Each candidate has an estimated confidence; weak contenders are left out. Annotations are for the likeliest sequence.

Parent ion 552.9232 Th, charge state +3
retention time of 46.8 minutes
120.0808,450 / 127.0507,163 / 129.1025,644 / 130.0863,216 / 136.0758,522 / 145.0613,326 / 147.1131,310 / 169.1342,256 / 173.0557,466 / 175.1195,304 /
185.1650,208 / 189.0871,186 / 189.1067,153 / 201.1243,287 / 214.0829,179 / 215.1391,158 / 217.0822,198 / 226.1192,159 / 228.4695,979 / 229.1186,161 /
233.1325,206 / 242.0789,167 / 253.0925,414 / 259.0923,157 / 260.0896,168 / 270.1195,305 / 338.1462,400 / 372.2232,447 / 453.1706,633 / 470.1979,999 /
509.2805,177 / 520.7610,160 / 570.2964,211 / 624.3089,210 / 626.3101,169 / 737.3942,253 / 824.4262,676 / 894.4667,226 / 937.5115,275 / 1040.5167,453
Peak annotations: y7 at 824.4262, y1-H2O at 129.1025, b2 at 173.0557, y9 at 1040.5167, y3 at 372.2232, a2 at 145.0613, y1 at 147.1131, y8 at 937.5115, y6 at 737.3942, y1-NH3 at 130.0863, y10^2 at 570.2964, y5 at 624.3089, y4 at 509.2805, y11-NH3^2 at 626.3101, b3 at 260.0896, b3-H2O at 242.0789, y9^2 at 520.7610
Possible identities:
* DGSEEVCLSIDHPQK (very strong, 99%)
PTMs: none
Elemental formula: C68H109N19O27S
Calculated mass: 1655.7461 Da
Error: +1.0 ppm
Matched intensity: 41%
Bonds covered: 11 of 14
Source protein: Protein MCM10 homolog (MCM10, Q7L590)
Residues: 363-377
Taxon: Homo sapiens
Measured neutral mass: 1655.748 Da
Order not shown by the fragments: D1-G2, P13-Q14

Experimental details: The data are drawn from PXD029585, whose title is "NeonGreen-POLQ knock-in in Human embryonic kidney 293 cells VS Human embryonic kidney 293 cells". Sample: Homo sapiens. The protease here was trypsin. Instrument and fragmentation method: Orbitrap Exploris 480, HCD.